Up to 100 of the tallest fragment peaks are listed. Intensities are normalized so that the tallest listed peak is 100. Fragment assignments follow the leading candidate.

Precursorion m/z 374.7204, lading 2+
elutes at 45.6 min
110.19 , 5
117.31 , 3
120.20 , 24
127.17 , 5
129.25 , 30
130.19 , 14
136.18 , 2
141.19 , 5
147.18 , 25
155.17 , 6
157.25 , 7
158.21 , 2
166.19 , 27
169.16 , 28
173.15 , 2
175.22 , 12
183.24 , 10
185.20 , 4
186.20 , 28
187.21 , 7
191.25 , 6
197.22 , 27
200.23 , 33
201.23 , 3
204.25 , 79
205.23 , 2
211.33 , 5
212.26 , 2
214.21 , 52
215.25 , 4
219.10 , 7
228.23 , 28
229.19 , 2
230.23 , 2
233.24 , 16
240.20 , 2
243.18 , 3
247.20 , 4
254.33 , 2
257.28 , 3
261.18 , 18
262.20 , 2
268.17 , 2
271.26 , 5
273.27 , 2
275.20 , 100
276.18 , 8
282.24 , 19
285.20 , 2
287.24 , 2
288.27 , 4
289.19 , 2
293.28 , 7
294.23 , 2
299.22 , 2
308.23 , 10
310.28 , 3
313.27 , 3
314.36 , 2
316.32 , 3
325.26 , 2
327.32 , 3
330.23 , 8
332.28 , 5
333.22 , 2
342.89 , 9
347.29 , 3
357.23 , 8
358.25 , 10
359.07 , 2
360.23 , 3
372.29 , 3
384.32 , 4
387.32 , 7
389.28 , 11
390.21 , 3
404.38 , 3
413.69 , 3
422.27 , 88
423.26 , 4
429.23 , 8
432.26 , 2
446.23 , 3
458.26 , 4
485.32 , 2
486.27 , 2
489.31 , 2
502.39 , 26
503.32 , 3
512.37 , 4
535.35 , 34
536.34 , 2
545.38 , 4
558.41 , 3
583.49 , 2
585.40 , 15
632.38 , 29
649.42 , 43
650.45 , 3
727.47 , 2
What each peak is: 147.18 y_1 +K, 204.25 y_2 +G, 275.20 y_3 +A, 422.27 y_4 +F, 535.35 y_5 +I, 649.42 y_6 +N, 214.21 b_2 +VN, 327.32 b_3 +I, 545.38 b_5 +FA, 632.38 y_6-NH3, 197.22 b_2-NH3, 310.28 b_3-NH3, 585.40 b_6-NH3, 299.22 a_3, 186.20 a_2 or y_2-H2O, 120.20 Imm-F, 423.26 y_4 13C, 536.34 y_5 13C, 650.45 y_6 13C
Proposed peptide: VNIFAGK
Match confidence: 0.99
Not ruled out: -
Monoisotopic mass: 747.4279 Da
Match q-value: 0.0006
Measured neutral mass: 747.426 Da

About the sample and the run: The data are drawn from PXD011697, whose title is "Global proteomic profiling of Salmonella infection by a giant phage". Experimental condition: organism: Salmonella enterica serovar Typhimurium; material: cells; medium: M9CA medium with glucose. The enzyme used for digestion was trypsin. Instrument: Orbitrap Fusion Lumos. Fragments were measured at unit resolution, so match them within 0.5 m/z.